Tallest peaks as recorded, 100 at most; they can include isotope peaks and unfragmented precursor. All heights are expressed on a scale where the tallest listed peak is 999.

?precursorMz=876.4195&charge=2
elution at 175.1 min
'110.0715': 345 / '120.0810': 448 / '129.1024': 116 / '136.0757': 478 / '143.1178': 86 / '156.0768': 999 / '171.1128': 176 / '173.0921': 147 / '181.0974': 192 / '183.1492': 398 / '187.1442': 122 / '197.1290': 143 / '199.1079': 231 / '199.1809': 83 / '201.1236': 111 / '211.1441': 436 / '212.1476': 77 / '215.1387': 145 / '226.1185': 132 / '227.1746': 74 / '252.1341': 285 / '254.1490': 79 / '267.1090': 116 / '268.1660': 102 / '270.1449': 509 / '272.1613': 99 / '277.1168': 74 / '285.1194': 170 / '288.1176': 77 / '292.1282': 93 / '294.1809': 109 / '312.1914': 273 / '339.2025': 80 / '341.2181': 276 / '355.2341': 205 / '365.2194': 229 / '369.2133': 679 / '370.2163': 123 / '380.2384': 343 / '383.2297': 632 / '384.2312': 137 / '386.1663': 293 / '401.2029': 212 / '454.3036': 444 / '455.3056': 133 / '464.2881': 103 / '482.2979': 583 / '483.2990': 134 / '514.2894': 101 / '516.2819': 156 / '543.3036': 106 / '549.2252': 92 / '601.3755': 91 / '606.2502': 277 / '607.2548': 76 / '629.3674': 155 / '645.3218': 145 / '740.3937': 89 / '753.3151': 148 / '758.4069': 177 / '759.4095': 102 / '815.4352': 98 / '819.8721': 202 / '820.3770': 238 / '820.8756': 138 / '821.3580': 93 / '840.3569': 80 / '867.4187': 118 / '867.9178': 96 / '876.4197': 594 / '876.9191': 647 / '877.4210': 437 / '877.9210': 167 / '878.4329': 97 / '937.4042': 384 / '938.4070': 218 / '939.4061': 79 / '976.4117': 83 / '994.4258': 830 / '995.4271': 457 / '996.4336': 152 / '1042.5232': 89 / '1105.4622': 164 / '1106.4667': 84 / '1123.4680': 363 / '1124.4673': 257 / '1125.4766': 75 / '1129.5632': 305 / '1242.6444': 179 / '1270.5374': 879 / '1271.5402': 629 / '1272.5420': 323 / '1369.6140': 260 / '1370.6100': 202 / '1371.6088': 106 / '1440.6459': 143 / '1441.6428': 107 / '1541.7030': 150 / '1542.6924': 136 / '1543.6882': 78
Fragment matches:
156.0768 y1
285.1194 y2
386.1663 y3
549.2252 y4
606.2502 y5
753.3151 y6
840.3569 y7
937.4042 y8
994.4258 y9
1123.4680 y10
1270.5374 y11
1369.6140 y12
1440.6459 y13
1541.7030 y14
819.8721 y15++
211.1441 b2
312.1914 b3
383.2297 b4
482.2979 b5
629.3674 b6
758.4069 b7
815.4352 b8
267.1090 y2-H2O
976.4117 y9-H2O
1105.4622 y10-H2O
294.1809 b3-H2O
365.2194 b4-H2O
464.2881 b5-H2O
740.3937 b7-H2O
183.1492 a2
355.2341 a4
454.3036 a5
867.4187 precursor-H2O++
876.4197 precursor++
143.1178 internal AV-CO
171.1128 internal AV
173.0921 internal TA
181.0974 internal PT-H2O
199.1079 internal PT
252.1341 internal PTA-H2O
254.1490 internal TAV-H2O
270.1449 internal PTA
272.1613 internal TAV
277.1168 internal FE
292.1282 internal SFG
369.2133 internal PTAV
516.2819 internal PTAVF
645.3218 internal PTAVFE
110.0715 immonium H
120.0810 immonium F
136.0757 immonium Y
212.1476 b2 isotope
370.2163 internal PTAV isotope
384.2312 b4 isotope
455.3056 a5 isotope
483.2990 b5 isotope
607.2548 y5 isotope
759.4095 b7 isotope
820.3770 y15++ isotope
820.8756 y15++ 2nd isotope
867.9178 precursor-H2O++ isotope
876.9191 precursor++ isotope
877.4210 precursor++ 2nd isotope
877.9210 precursor++ 3rd isotope
938.4070 y8 isotope
939.4061 y8 2nd isotope
995.4271 y9 isotope
996.4336 y9 2nd isotope
1106.4667 y10-H2O isotope
1124.4673 y10 isotope
1125.4766 y10 2nd isotope
1271.5402 y11 isotope
1272.5420 y11 2nd isotope
1370.6100 y12 isotope
1371.6088 y12 2nd isotope
1441.6428 y13 isotope
Sequence: LPTAVFEGPSFGYTEH, very strong, 99%
Mods: none; Protein: Dystrobrevin beta (DTNB, O60941); Organism: Homo sapiens

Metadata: Source species: Homo sapiens. Sample conditions: material: prostate tissue (FFPE); method: Super-SILAC spike-in, Q Exactive; extract: whole cell protein extract, FASP, SAX fractionated. The method of fragmentation was HCD.